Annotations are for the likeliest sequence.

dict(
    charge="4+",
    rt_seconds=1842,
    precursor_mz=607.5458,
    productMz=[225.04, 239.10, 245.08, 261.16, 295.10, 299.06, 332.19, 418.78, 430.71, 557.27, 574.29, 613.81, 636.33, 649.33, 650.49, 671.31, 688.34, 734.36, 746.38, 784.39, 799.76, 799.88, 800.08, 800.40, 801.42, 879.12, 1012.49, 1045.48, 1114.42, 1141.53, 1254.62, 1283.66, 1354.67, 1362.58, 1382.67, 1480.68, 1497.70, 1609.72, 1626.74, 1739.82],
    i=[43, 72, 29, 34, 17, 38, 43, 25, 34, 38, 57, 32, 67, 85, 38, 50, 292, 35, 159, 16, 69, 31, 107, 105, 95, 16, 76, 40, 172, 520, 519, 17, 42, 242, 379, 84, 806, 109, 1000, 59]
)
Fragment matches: 261.16 y2, 332.19 y3, 574.29 y5, 688.34 y6, 801.42 y7, 1012.49 b8, 1141.53 b9, 1254.62 b10, 1382.67 b11, 1497.70 b12, 1626.74 b13, 1739.82 b14, 557.27 y5-NH3, 671.31 y6-NH3, 784.39 y7-NH3, 1480.68 b12-NH3, 1609.72 b13-NH3, 245.08 int. DE
Match: RQAQQERDELQDEINNQANK
ID confidence: near certain
PTMs: none; Elemental formula: C96H159N35O39; Monoisotopic mass: 2426.1534 Da; Precursor mass error: +0.3 ppm; Matched intensity: 74%; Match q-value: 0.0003; Precursor neutral mass: 2426.154 Da; Order not shown by the fragments: R1-D8, N16-Q17, N19-K20

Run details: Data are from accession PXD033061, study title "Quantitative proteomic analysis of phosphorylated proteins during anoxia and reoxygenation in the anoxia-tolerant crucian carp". Species: Carassius carassius. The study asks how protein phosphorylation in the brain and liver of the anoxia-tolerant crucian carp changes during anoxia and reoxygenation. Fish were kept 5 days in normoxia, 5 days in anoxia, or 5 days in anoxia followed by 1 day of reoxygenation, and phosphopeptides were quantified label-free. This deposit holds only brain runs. Recorded for this sample: material: brain; extract: phosphopeptides (TiO2 enrichment). Enzyme used for proteolysis: trypsin. Data were collected on Q Exactive.